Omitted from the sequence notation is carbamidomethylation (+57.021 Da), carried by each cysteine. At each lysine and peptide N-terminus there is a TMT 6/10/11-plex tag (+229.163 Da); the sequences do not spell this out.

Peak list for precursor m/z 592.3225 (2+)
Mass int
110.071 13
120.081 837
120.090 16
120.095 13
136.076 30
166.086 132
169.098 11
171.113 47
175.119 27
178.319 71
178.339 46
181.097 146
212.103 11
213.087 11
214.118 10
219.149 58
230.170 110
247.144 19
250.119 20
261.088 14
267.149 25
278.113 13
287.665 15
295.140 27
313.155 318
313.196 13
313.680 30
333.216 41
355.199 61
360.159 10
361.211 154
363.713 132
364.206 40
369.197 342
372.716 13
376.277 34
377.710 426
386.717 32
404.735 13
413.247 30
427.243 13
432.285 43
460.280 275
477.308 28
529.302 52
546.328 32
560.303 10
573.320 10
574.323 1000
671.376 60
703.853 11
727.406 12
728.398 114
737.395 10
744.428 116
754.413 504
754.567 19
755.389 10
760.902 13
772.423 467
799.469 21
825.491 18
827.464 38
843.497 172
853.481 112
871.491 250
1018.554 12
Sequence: MVNPTVFF, probability 99%
Modifications: only the fixed ones | Elemental formula: C54[13C]4H87N10[15N]O13S | Intensity explained: 69% | Backbone bonds with an ion: 7 of 7 | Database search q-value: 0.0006 | Source protein: Peptidyl-prolyl cis-trans isomerase A (PPIA, P62937) | Residues: 1-8 | Precursor neutral mass: 1182.630 Da | Stretches of unproven order: none
Peak identities: 120.081 [imm. F], 166.086 [y1], 212.103 [internal NP], 214.118 [internal VN], 219.149 [internal VF-CO], 230.170 [tag ion], 247.144 [internal VF], 313.155 [y2], 333.216 [a1], 361.211 [b1], 432.285 [a2], 460.280 [b2], 546.328 [a3], 574.323 [b3], 671.376 [b4], 744.428 [a5], 754.413 [b5-H2O], 772.423 [b5], 843.497 [a6], 853.481 [b6-H2O], 871.491 [b6], 1018.554 [b7]

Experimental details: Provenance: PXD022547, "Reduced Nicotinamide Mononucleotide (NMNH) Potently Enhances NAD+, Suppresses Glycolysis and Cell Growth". The biological source of the sample is Homo sapiens. The proteins had been digested by trypsin. How were the spectra acquired? On Orbitrap Fusion Lumos, using HCD.